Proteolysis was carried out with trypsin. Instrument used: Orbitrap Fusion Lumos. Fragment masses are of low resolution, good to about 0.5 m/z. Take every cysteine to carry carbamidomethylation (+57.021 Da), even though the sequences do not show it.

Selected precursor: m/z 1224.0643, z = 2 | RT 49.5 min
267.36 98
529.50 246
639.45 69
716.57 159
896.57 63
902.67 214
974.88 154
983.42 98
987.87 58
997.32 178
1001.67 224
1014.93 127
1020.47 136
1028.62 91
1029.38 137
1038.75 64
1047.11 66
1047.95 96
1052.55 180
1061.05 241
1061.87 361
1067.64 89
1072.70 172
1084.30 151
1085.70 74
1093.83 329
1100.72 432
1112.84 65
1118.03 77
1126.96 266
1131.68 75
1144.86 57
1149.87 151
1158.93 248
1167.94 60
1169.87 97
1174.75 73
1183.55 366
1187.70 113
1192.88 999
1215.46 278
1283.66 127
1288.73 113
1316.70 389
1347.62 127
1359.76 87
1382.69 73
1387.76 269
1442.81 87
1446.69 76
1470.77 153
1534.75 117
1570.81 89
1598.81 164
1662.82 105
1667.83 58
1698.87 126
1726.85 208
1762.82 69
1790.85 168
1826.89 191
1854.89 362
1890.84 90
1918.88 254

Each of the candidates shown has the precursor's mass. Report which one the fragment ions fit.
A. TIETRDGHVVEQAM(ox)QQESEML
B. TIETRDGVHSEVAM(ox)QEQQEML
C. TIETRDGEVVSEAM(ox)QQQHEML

TIETRDGEVVSEAM(ox)QQQHEML, listed as C.

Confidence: 99%
Assigned peaks: y4 529.50, y5-18 639.45, b6 716.57, y7-17 896.57, b8 902.67, b9 1001.67, b18^2 1028.62, y18^2 1052.55, a10 1072.70, b10 1100.72, y9 1131.68, b20^2 1158.93, b11-18 1169.87, b11 1187.70, p-18^2 1215.46, a12 1288.73, b12 1316.70, y11 1347.62, a13 1359.76, b13 1387.76, y12 1446.69, b14 1534.75, b15 1662.82, b16 1790.85, b17 1918.88